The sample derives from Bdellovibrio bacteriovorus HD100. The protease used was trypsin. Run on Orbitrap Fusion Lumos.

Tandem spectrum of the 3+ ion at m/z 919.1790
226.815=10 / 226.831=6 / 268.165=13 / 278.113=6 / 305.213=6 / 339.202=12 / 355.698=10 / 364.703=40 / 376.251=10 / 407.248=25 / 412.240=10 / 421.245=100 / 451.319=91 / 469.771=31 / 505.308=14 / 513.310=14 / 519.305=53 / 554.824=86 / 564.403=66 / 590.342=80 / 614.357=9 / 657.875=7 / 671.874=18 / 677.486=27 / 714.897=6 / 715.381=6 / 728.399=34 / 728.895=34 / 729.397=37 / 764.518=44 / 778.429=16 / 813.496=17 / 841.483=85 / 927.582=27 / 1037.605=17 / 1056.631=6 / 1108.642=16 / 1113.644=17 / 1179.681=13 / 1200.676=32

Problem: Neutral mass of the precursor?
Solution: 2754.515 Da [(m/z − 1.00728) × 3].

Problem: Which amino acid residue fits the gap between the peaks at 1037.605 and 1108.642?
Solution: Observed difference: 71.037. Matching residue: alanine (A). Residue mass: 71.037.

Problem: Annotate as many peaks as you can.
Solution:
y1 +K(tmtpro) 451.319
y2 +I 564.403
y3 +L 677.486
y4 +S 764.518
y5 +Y 927.582
y6 +E 1056.631
y7 +G 1113.644
y8 +S 1200.676
b1 +(tmtpro)-A 376.251
b2 +H 513.310
b3 +T 614.357
b4 +N 728.399
b4++ 364.703
b5 +L 841.483
b5++ 421.245
b6++ +P 469.771
b7 +V 1037.605
b7++ 519.305
b8 +A 1108.642
b8++ 554.824
b9 +A 1179.681
b9++ 590.342
b10++ +Y 671.874
b11++ +N 728.895
b12++ +V 778.429
b4-H2O++ 355.698
b5-H2O++ 412.240
int(PVA) 268.165
int(YN) 278.113
int(PVAA) 339.202
intact tag 305.213
b11++ isotope 729.397

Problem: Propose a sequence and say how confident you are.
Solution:
#1 (tmtpro)-AHTNLPVAAYNVSGEYSLIK(tmtpro) - 99%

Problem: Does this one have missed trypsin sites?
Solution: Missed cleavages: none.